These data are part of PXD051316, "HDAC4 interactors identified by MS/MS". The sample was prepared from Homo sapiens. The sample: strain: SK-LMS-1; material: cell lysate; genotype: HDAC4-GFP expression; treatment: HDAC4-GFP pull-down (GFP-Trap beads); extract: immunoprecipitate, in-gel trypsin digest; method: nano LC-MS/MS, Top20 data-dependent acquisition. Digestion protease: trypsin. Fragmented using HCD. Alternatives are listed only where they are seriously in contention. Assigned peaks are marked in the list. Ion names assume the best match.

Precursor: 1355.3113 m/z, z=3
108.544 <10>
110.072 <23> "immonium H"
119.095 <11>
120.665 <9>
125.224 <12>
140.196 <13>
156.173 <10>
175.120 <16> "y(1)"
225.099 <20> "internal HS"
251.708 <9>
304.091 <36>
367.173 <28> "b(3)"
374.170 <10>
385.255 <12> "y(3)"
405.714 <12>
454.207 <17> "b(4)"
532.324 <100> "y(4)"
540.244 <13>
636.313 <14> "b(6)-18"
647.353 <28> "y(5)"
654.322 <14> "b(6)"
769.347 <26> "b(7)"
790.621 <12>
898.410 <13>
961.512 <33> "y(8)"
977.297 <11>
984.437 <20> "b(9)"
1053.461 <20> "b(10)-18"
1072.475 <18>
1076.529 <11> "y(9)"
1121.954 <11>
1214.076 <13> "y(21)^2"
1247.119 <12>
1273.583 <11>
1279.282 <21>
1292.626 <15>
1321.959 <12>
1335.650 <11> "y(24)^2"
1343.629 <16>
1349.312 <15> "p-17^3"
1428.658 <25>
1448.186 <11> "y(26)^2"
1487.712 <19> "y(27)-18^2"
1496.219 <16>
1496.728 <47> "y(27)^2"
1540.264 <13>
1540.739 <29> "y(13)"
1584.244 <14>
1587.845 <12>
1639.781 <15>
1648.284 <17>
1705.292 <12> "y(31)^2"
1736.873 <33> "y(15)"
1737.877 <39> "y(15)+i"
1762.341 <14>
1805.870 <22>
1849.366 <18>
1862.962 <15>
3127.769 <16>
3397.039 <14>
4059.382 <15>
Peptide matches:
#1 TQHSSLDQSSPPQSGVSTSYN(+0.98)HPVLGMYDAKDDFPLR picked at isotope +1 - 85%
Modified residues: deamidation on N21
Formula: C175H264N48O62S
Calculated mass: 4061.8701 Da
Matched intensity: 54%
Taxon: Homo sapiens
Residues the ladder does not order: T1-H3, S5-L6, Q8-S9, P12-Q13, S14-V16, S17-H22, P23-V24, L25-Y28, A30-D32, P35-L36